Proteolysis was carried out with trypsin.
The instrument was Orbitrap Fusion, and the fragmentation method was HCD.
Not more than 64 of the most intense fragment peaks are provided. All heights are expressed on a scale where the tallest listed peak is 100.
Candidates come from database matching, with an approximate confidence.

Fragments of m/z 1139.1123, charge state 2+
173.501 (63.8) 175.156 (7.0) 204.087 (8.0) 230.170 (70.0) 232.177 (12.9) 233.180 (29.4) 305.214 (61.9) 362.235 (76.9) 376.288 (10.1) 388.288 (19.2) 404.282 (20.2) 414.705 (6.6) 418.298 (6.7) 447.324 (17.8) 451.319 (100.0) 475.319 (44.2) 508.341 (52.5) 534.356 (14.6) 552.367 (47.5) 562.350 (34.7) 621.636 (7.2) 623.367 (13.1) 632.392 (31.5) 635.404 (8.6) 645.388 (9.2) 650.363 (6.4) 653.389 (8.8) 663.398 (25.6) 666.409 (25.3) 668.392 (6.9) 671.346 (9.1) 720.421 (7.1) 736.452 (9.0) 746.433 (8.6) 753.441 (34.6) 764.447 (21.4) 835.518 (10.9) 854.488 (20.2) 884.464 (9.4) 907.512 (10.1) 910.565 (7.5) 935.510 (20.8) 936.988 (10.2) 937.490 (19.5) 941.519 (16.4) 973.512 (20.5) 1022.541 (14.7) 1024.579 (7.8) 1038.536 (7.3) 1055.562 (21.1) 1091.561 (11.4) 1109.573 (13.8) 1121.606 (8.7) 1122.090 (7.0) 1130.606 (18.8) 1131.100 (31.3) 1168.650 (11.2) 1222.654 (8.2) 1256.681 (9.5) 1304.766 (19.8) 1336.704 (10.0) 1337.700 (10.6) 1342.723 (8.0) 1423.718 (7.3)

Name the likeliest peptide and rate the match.
(+304.21)-GLSTTGNSSLNSTSNTK(+304.21)
Est. probability: 0.99
Other contenders: none

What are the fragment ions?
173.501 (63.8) [?] 175.156 (7.0) [?] 204.087 (8.0) [?] 230.170 (70.0) [?] 232.177 (12.9) [?] 233.180 (29.4) [?] 305.214 (61.9) [whole tag] 362.235 (76.9) [b1] 376.288 (10.1) [?] 388.288 (19.2) [?] 404.282 (20.2) [?] 414.705 (6.6) [?] 418.298 (6.7) [?] 447.324 (17.8) [a2] 451.319 (100.0) [y1] 475.319 (44.2) [b2] 508.341 (52.5) [?] 534.356 (14.6) [a3] 552.367 (47.5) [y2] 562.350 (34.7) [b3] 621.636 (7.2) [?] 623.367 (13.1) [?] 632.392 (31.5) [?] 635.404 (8.6) [a4] 645.388 (9.2) [b4-H2O] 650.363 (6.4) [?] 653.389 (8.8) [?] 663.398 (25.6) [b4] 666.409 (25.3) [y3] 668.392 (6.9) [?] 671.346 (9.1) [?] 720.421 (7.1) [?] 736.452 (9.0) [a5] 746.433 (8.6) [b5-H2O] 753.441 (34.6) [y4] 764.447 (21.4) [b5] 835.518 (10.9) [?] 854.488 (20.2) [y5] 884.464 (9.4) [?] 907.512 (10.1) [a7] 910.565 (7.5) [?] 935.510 (20.8) [b7] 936.988 (10.2) [?] 937.490 (19.5) [?] 941.519 (16.4) [y6] 973.512 (20.5) [?] 1022.541 (14.7) [b8] 1024.579 (7.8) [?] 1038.536 (7.3) [y7-NH3] 1055.562 (21.1) [y7] 1091.561 (11.4) [b9-H2O] 1109.573 (13.8) [b9] 1121.606 (8.7) [?] 1122.090 (7.0) [?] 1130.606 (18.8) [prec-NH3^2] 1131.100 (31.3) [prec-NH3^2+i] 1168.650 (11.2) [y8] 1222.654 (8.2) [b10] 1256.681 (9.5) [?] 1304.766 (19.8) [?] 1336.704 (10.0) [b11] 1337.700 (10.6) [b11+i] 1342.723 (8.0) [y10] 1423.718 (7.3) [?]

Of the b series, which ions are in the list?
b1, b2, b3, b4, b5, b7, b8, b9, b10 and b11.

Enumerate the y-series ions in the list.
y1, y2, y3, y4, y5, y6, y7, y8 and y10.